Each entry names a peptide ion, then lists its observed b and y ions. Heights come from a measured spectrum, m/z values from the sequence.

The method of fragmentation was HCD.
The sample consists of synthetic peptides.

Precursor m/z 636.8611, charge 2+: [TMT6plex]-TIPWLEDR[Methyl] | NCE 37
[189.135,100] y1+
[304.162,51] y2+
[331.218,79] b1+
[415.214,3] y6++
[433.204,3] y3+
[444.302,80] b2+
[541.355,3] b3+
[546.288,4] y4+
[727.434,21] b4+
[732.367,4] y5+
[829.420,51] y6+
[840.518,10] b5+
[942.504,11] y7+
[969.561,10] b6+
[1084.588,11] b7+

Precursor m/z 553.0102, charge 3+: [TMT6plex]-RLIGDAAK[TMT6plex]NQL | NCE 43
[132.102,7] y1+
[193.639,14] b1++
[250.181,4] b2++
[260.160,2] y2+
[306.723,2] b3++
[335.234,3] b4++
[386.271,13] b1+
[392.748,100] b5++
[428.266,9] b6++
[463.785,8] b7++
[499.355,3] b2+
[612.439,2] b3+
[642.414,9] b8++
[669.461,3] b4+
[699.435,9] b9++
[731.461,7] y4+
[784.488,24] b5+
[802.498,4] y5+
[855.525,6] b6+
[873.536,6] y6+
[926.562,10] b7+
[1045.584,1] y8+

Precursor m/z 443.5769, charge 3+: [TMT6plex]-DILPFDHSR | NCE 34
[175.119,8] y1+
[200.109,7] y3++
[257.622,2] y4++
[262.151,8] y2+
[331.156,2] y5++
[345.197,38] b1+
[379.683,22] y6++
[399.210,46] y3+
[458.281,100] b2+
[514.237,31] y4+
[571.365,72] b3+
[661.305,32] y5+
[758.358,43] y6+
[930.513,2] b6+

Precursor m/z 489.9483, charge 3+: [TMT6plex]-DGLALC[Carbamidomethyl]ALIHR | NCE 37
[156.593,2] y2++
[175.119,26] y1+
[213.135,2] y3++
[269.677,3] y4++
[305.195,1] y5++
[312.178,16] y2+
[345.197,3] b1+
[385.211,5] y6++
[402.219,14] b2+
[425.262,25] y3+
[515.303,55] b3+
[538.346,28] y4+
[586.340,100] b4+
[609.383,38] y5+
[699.424,29] b5+
[769.414,40] y6+
[859.455,6] b6+
[882.498,6] y7+
[930.492,6] b7+
[1043.576,1] b8+

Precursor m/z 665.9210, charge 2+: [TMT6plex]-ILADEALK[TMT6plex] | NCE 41
[343.254,100] b1+
[376.276,73] y1+
[456.338,52] b2+
[489.360,36] y2+
[527.375,22] b3+
[560.397,39] y3+
[642.402,69] b4+
[689.440,43] y4+
[771.445,41] b5+
[804.466,21] y5+
[842.482,39] b6+
[875.504,30] y6+
[955.566,16] b7+
[988.588,37] y7+

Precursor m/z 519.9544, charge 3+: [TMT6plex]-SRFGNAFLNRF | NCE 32
[166.086,15] y1+
[237.155,23] b2++
[275.161,4] y4++
[322.187,5] y2+
[339.200,4] b4++
[348.695,9] y5++
[396.222,19] b5++
[431.740,34] b6++
[436.230,34] y3+
[505.274,88] b7++
[549.314,100] y4+
[561.817,68] b8++
[618.838,83] b9++
[621.331,4] y10++
[677.393,8] b4+
[696.383,79] y5+
[767.420,41] y6+
[791.436,6] b5+
[881.463,12] y7+
[938.484,19] y8+
[1009.542,6] b7+
[1085.553,13] y9+

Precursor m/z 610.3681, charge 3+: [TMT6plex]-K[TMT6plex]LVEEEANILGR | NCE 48
[175.119,100] y1+
[232.140,32] y2+
[294.218,93] b1++
[345.224,28] y3+
[350.760,54] b2++
[400.294,37] b3++
[458.309,15] y4+
[464.815,40] b4++
[529.337,52] b5++
[572.352,10] y5+
[587.428,17] b1+
[593.858,59] b6++
[629.376,21] b7++
[643.389,22] y6+
[686.398,9] b8++
[700.512,6] b2+
[772.431,10] y7+
[799.581,3] b3+
[901.474,10] y8+
[928.623,4] b4+
[1030.516,10] y9+
[1057.666,4] b5+
[1129.585,7] y10+
[1186.708,4] b6+
[1242.669,6] y11+
[1371.788,1] b8+

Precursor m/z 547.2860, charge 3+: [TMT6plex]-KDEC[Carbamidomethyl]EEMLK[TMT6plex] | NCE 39
[237.150,1] b2++
[245.184,2] y2++
[301.671,6] b3++
[376.276,100] y1+
[381.686,3] b4++
[446.208,4] b5++
[473.292,51] b2+
[489.360,79] y2+
[510.729,1] b6++
[602.335,41] b3+
[620.400,35] y3+
[749.443,15] y4+
[762.365,12] b4+
[878.485,4] y5+
[891.408,8] b5+
[1020.451,9] b6+
[1151.491,1] b7+

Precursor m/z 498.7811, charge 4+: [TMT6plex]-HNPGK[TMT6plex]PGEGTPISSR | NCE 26
[175.119,2] y1+
[241.140,13] b2++
[280.164,56] y5++
[289.666,2] b3++
[318.177,9] b4++
[330.687,3] y6++
[331.540,35] b5+++
[349.183,16] y3+
[363.891,1] b6+++
[367.229,11] b1+
[382.898,5] b7+++
[425.912,13] b8+++
[444.919,10] b9+++
[462.267,11] y4+
[478.602,32] b10+++
[481.272,22] b2+
[496.806,100] b5++
[500.757,31] y10++
[504.617,19] y13+++
[542.632,2] y14+++
[559.320,71] y5+
[573.843,2] b7++
[638.364,6] b8++
[660.367,2] y6+
[666.875,12] b9++
[679.385,7] y11++
[707.896,4] y12++
[717.389,50] y7+
[756.423,12] y13++
[846.432,3] y8+
[903.453,5] y9+
[1000.506,13] y10+

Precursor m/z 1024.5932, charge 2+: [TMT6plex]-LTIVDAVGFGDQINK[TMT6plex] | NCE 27
[343.254,47] b1+
[376.276,33] y1+
[444.302,36] b2+
[490.319,41] y2+
[557.386,55] b3+
[603.403,13] y3+
[656.454,52] b4+
[731.461,62] y4+
[771.481,100] b5+
[842.518,37] b6+
[846.488,6] y5+
[853.470,1] y14++
[903.510,26] y6+
[941.587,61] b7+
[998.608,18] b8+
[1050.578,13] y7+
[1107.600,52] y8+
[1145.677,13] b9+
[1202.698,3] b10+
[1206.668,14] y9+
[1277.705,35] y10+
[1317.725,16] b11+
[1392.732,12] y11+
[1445.784,3] b12+
[1491.800,8] y12+
[1558.868,2] b13+
[1604.885,2] y13+
[1705.932,3] y14+

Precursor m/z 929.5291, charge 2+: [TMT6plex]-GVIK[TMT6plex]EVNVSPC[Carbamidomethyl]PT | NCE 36
[217.118,100] y2+
[287.192,8] b1+
[377.149,19] y3+
[386.260,17] b2+
[474.202,13] y4+
[499.344,11] b3+
[542.860,21] b6++
[561.234,4] y5+
[599.882,96] b7++
[649.416,41] b8++
[692.932,53] b9++
[741.458,4] b10++
[821.474,8] b11++
[856.602,9] b4+
[985.645,15] b5+
[1084.713,8] b6+
[1198.756,24] b7+
[1297.824,10] b8+
[1384.856,8] b9+

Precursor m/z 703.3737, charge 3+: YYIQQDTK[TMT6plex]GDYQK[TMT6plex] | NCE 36
[327.134,64] b2+
[376.276,100] y1+
[504.334,17] y2+
[568.277,5] b4+
[598.856,20] y6++
[649.379,85] y7++
[667.398,32] y3+
[706.893,49] y8++
[770.922,34] y9++
[834.951,42] y10++
[839.446,19] y5+
[891.494,27] y11++

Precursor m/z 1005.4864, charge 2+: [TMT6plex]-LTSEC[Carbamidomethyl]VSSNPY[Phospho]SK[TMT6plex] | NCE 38
[343.254,50] b1+
[376.276,39] y1+
[444.302,25] b2+
[463.308,34] y2+
[531.334,19] b3+
[660.377,34] b4+
[803.390,100] y4+
[820.407,39] b5+
[917.433,11] y5+
[919.476,25] b6+
[1004.465,11] y6+
[1006.508,89] b7+
[1091.497,18] y7+
[1093.540,12] b8+
[1190.566,13] y8+
[1207.583,33] b9+

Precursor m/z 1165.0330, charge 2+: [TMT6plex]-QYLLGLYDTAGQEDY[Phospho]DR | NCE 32
[175.119,68] y1+
[358.229,71] b1+
[521.292,77] b2+
[533.176,54] y3+
[634.376,100] b3+
[648.203,28] y4+
[747.460,87] b4+
[804.482,45] b5+
[917.566,40] b6+
[962.325,18] y7+
[1033.362,13] y8+
[1134.410,73] y9+
[1195.656,52] b8+
[1249.437,20] y10+
[1367.741,11] b10+
[1412.500,26] y11+
[1582.606,35] y13+
[1695.690,14] y14+
[1796.890,10] b14+